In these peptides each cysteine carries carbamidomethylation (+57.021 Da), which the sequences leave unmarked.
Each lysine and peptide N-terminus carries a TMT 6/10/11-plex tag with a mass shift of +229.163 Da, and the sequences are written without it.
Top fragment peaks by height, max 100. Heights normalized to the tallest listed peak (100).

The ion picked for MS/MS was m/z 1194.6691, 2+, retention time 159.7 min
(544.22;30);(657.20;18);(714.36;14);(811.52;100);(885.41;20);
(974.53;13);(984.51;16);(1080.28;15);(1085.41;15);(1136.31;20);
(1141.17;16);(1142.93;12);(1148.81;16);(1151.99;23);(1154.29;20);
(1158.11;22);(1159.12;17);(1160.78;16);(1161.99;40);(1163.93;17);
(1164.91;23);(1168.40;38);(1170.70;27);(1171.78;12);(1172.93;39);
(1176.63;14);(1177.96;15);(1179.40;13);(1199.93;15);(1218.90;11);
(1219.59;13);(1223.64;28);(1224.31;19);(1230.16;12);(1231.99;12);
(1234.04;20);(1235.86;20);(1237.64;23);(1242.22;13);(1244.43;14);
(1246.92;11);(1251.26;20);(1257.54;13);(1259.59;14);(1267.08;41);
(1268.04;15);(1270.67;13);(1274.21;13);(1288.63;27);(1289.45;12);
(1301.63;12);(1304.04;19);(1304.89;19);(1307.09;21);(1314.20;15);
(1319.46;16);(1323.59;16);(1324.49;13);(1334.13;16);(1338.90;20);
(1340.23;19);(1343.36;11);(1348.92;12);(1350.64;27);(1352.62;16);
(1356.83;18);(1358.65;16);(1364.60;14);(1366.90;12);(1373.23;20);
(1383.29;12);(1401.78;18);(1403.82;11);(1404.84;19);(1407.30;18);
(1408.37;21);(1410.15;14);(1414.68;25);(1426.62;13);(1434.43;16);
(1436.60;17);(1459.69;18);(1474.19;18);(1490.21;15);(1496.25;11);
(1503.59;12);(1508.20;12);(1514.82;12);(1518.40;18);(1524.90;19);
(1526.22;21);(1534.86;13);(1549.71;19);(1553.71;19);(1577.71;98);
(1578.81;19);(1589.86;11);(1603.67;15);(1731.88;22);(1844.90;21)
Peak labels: {"b3": 544.22, "b4": 657.20, "y4": 714.36, "y5": 811.52, "b6": 885.41, "y6": 974.53, "b7": 984.51, "b10": 1301.63, "y10": 1404.84, "b11": 1414.68, "b12": 1577.71, "b12 iso1": 1578.81, "y13": 1731.88, "y14": 1844.90}
Potential peptides:
  AQDLPMVTSELYPPQLK [almost certain]
PTMs: only the fixed ones | Formula: C103[13C]8H180N22[15N]2O31S | Theoretical neutral mass: 2387.3176 Da | Precursor mass error: +2.5 ppm | Cleavages seen: 8 of 16 | Source protein: Isoform 2 of Extended synaptotagmin-1 (ESYT1, Q9BSJ8-2) | Protein positions: 487-503 | Measured neutral mass: 2387.324 Da | Order not fixed by the main ion series: A1-D3, P5-M6, T8-E10, P14-K17

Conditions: Organism(s): Homo sapiens. The peptides result from digestion with trypsin. For these measurements the instrument was Orbitrap Fusion and fragmentation was done by CID. Fragment tolerance: 0.5 m/z.